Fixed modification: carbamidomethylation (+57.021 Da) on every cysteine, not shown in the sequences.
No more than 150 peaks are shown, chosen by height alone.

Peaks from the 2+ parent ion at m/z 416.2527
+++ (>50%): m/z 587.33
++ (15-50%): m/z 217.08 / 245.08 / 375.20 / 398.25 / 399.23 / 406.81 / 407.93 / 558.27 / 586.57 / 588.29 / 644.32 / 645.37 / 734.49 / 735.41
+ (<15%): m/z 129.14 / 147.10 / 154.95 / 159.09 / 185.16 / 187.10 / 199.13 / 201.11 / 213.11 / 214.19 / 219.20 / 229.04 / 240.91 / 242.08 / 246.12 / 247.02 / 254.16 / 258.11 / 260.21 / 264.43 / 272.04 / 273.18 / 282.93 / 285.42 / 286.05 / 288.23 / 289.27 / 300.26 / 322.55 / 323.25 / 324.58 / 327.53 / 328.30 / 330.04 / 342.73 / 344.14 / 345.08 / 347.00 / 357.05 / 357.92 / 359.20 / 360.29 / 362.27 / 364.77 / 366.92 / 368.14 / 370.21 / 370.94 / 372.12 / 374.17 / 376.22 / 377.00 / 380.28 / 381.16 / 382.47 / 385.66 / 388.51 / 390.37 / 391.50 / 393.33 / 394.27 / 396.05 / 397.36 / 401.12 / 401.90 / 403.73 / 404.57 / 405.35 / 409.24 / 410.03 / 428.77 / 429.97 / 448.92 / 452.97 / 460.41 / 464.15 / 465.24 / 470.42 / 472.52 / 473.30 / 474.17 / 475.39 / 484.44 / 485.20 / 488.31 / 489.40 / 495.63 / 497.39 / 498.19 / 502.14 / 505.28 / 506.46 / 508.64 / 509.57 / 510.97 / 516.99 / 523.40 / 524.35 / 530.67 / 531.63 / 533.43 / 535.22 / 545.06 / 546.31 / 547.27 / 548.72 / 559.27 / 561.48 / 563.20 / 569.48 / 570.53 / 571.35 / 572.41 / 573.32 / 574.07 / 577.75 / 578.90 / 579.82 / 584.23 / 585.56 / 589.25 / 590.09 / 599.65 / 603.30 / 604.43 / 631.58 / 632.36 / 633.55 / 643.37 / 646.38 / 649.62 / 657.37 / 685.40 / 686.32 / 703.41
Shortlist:
1. PFVEVLK (0.99)
Chemical formula: C41H66N8O10 | Calculated mass: 830.4902 Da | Error: +0.8 ppm | Share of listed intensity explained: 30% | Backbone bonds with an ion: 6 of 6 | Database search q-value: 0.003 | Protein match: Fructose-bisphosphate aldolase (KP509_28G014000, A0A8T2R9S8) | Residues: 88-94 | Protein's organism: Ceratopteris richardii | Precursor neutral mass: 830.491 Da
Peaks accounted for: 587.33 y5+, 734.49 y6+, 588.29 y5+ iso1, 245.08 b2+, 217.08 a2+, 735.41 y6+ iso1, 488.31 y4+, 344.14 b3+, 572.41 b5+, 685.40 b6+, 359.20 y3+, 147.10 y1+, 489.40 y4+ iso1, 260.21 y2+, 686.32 b6+ iso1

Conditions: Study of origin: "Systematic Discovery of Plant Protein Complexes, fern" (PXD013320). Material from Ceratopteris richardii was analysed. Recorded for this sample: run type: fraction series; material: frond extract; extract: native extract, size exclusion chromatography. Proteolysis was carried out with trypsin. Spectra from Orbitrap Fusion. The fragment scans are low resolution (about ±0.5 m/z).